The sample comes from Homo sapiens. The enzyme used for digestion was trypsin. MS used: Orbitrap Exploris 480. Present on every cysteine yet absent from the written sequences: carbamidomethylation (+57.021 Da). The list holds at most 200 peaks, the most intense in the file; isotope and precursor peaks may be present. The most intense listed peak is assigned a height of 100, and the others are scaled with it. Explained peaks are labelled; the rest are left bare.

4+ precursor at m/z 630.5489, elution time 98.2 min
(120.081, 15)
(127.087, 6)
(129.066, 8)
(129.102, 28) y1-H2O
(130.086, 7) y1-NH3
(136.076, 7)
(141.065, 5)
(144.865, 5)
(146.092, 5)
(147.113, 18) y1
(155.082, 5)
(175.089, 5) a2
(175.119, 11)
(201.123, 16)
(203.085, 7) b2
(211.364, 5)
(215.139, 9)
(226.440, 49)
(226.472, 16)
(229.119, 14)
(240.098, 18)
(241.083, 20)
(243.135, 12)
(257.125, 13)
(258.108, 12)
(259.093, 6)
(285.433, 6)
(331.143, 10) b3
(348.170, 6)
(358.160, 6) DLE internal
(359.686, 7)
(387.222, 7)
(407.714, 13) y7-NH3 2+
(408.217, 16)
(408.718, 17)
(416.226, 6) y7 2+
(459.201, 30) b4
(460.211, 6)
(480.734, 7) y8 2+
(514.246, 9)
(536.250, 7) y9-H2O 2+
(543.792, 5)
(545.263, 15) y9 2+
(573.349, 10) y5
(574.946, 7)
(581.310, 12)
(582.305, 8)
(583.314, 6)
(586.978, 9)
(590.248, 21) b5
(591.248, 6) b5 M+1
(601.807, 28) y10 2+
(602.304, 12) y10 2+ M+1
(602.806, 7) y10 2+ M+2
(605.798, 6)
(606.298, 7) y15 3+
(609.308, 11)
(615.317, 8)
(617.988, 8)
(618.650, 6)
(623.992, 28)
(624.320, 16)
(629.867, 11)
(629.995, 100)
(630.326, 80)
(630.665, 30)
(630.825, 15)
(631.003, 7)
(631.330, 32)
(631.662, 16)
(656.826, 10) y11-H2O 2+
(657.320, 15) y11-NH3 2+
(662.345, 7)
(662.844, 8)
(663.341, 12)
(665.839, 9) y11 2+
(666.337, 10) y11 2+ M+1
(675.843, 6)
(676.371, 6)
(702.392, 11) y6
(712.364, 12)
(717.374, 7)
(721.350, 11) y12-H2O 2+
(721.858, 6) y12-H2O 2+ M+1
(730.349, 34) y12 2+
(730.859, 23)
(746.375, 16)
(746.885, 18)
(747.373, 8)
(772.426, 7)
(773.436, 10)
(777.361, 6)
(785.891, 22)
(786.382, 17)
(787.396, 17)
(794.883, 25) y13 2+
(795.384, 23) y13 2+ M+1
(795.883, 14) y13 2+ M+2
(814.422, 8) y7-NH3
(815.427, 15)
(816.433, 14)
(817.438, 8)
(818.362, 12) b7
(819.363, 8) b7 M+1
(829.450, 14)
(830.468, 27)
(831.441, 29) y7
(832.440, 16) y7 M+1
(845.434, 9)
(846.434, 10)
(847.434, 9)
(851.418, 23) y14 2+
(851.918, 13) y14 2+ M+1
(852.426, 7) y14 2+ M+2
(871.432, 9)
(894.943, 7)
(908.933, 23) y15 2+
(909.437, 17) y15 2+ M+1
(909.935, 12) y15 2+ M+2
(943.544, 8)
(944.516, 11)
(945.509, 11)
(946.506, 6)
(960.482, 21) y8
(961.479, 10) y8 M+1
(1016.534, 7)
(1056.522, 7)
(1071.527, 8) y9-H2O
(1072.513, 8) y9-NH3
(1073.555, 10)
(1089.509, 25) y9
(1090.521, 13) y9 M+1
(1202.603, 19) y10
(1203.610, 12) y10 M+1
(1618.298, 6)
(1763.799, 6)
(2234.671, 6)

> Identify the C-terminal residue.
It is lysine (K).

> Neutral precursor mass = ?
2518.166 Da. Working: subtract the proton mass 1.00728 from the m/z, then multiply by 4.

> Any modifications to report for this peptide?
No modifications to list.

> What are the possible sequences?
MAQQMLDLEEQLEEEEAARQK
ID confidence: 0.99

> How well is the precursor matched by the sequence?
m/z (calc) = 630.5493; error = -0.6 ppm.

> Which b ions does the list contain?
b2, b3, b4, b5 and b7.